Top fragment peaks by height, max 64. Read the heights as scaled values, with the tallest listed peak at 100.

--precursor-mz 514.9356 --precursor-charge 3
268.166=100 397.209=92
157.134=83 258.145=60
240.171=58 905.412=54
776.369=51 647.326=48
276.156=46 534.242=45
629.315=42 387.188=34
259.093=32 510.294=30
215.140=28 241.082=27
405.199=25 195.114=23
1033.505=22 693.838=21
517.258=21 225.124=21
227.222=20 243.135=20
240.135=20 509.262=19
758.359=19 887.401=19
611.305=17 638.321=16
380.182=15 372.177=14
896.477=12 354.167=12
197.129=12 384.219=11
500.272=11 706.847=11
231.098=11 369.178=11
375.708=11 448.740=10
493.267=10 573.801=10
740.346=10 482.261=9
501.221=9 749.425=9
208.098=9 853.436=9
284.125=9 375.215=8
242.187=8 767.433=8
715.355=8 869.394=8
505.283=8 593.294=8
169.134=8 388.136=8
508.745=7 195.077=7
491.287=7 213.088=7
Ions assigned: y2 (276.156), y3 (405.199), y4 (534.242), y5 (647.326), y6 (776.369), y7 (905.412), y8 (1033.505), y8^2+ (517.258), y9^2+ (573.801), y10^2+ (638.321), b2 (268.166), b3 (397.209), b4 (510.294), b6 (767.433), b6^2+ (384.219), b7 (896.477), b7^2+ (448.740), b8^2+ (505.283), y2-H2O (258.145), y3-H2O (387.188), y5-H2O (629.315), y6-H2O (758.359), y7-H2O (887.401), y8-NH3^2+ (508.745), y11-NH3^2+ (693.838), b3-NH3 (380.182), b4-NH3 (493.267), b6-H2O (749.425), b6-H2O^2+ (375.215), b6-NH3^2+ (375.708), a2 (240.171), p-NH3^3+ (509.262), int(EL-CO) (215.140), int(EL-H2O) (225.124), int(EE-CO) (231.098), int(EE-H2O) (241.082), int(LK) (242.187), int(EL) (243.135), int(EE) (259.093), int(EEL-H2O) (354.167), int(EEL) (372.177), int(EEE) (388.136), int(ELKE) (500.272), int(EELE) (501.221)
ID: [+26.0157]-LQELKEELEEEK
How sure: leaning, 80%
Alternatives: other [doubtful, 20%]

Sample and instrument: Derived from Danio rerio. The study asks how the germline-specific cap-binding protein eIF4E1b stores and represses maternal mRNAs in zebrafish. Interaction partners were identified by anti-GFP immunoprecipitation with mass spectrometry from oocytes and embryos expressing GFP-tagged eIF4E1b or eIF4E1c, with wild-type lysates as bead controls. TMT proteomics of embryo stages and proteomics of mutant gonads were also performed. Digestion was done with trypsin. Note that fragmentation was by HCD.